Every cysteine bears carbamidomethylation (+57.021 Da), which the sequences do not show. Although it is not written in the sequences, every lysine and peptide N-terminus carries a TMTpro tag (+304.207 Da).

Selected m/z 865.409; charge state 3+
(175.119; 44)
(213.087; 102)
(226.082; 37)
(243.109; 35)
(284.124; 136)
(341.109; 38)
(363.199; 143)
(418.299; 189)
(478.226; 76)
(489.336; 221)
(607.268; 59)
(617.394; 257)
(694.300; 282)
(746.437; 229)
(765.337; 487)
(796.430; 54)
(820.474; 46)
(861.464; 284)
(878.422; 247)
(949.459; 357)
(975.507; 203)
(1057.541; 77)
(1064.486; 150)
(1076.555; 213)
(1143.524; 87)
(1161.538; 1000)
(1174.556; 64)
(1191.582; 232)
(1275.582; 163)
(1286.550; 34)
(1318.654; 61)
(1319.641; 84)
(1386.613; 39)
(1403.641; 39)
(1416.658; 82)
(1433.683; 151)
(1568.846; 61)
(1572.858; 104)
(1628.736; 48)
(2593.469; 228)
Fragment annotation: y1 = 175.12 | internal-PD = 213.09 | internal-QN = 243.11 | internal-PDA = 284.12 | y3 = 363.20 | b1 = 418.30 | y4 = 478.23 | b2 = 489.34 | y5 = 607.27 | b3 = 617.39 | y6 = 694.30 | b4 = 746.44 | y7 = 765.34 | b5 = 861.46 | y8 = 878.42 | y9 = 949.46 | b6 = 975.51 | y10 = 1064.49 | b7 = 1076.56 | y11-H2O = 1143.52 | y11 = 1161.54 | b8-NH3 = 1174.56 | b8 = 1191.58 | y12 = 1275.58 | b9 = 1319.64 | y13-NH3 = 1386.61 | y13 = 1403.64 | b10-NH3 = 1416.66 | b10 = 1433.68 | b12-NH3 = 1628.74
Sequence: LAQEDNTDQNPDALASEDTSR
Probability correct: 99%
PTMs: only the fixed ones; Intensity explained: 88%; Bond coverage: 19 of 20; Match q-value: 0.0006; Observed mass: 2593.205 Da

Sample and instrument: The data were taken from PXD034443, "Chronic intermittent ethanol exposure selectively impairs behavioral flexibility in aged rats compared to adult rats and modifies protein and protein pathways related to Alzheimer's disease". Species sampled: Rattus norvegicus. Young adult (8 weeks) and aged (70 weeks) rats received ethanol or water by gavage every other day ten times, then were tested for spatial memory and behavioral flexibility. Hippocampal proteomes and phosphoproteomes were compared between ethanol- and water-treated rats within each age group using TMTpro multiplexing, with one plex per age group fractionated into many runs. Conditions of this sample: material: hippocampus; time: young adult (8 weeks old at start); tmt mix: ethanol gavage and water gavage rats; fraction: 3. Digested with trypsin. MS used: Q Exactive HF.